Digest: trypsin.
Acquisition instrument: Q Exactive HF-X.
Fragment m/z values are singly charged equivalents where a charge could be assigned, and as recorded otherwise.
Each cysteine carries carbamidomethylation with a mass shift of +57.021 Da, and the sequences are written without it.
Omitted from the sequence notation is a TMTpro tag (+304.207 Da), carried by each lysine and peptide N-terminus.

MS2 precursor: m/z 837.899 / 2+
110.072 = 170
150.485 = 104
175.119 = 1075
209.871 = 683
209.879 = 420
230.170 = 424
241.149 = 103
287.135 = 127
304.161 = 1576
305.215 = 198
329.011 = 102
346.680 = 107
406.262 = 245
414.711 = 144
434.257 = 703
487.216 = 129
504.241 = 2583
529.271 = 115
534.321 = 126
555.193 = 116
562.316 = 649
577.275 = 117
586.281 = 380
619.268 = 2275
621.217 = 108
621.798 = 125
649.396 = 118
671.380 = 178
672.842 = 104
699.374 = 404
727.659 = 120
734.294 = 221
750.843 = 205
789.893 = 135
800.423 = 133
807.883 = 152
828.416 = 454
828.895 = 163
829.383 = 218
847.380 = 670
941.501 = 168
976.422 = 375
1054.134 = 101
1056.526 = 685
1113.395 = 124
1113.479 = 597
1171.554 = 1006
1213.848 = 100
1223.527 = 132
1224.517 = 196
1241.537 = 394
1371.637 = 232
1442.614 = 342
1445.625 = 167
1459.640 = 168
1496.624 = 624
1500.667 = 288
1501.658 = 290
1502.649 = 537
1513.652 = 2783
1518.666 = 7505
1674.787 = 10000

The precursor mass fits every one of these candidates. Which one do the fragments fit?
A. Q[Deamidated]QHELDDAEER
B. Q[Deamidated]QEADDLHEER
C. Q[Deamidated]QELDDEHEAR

Answer: A, Q[Deamidated]QHELDDAEER. Ion types: b and y; matched: 21 for A, 10 for B and 7 for C.

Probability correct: 99%
Interpreted peaks: 1674.787 = precursor | 504.241 = y4 | 619.268 = y5 | 304.161 = y2 | 175.119 = y1 | 1171.554 = b7 | 434.257 = b1 | 1056.526 = b6 | 847.380 = y7 | 562.316 = b2 | 1113.479 = y9 | 828.416 = b4 | 699.374 = b3 | 1241.537 = y10 | 586.281 = b7^2 | 976.422 = y8 | 1501.658 = b10+i | 1500.667 = b10 | 406.262 = a1 | 1371.637 = b9 | 734.294 = y6 | 829.383 = precursor-NH3^2 | 750.843 = b10^2 | 305.215 = tag ion | 1224.517 = y10-NH3 | 671.380 = a3 | 110.072 = immonium H | 941.501 = b5 | 828.895 = precursor-H2O^2 | 800.423 = a4 | 1223.527 = y10-H2O | 487.216 = y4-NH3 | 287.135 = y2-NH3 | 534.321 = a2 | 621.798 = b8^2 | 577.275 = b7-H2O^2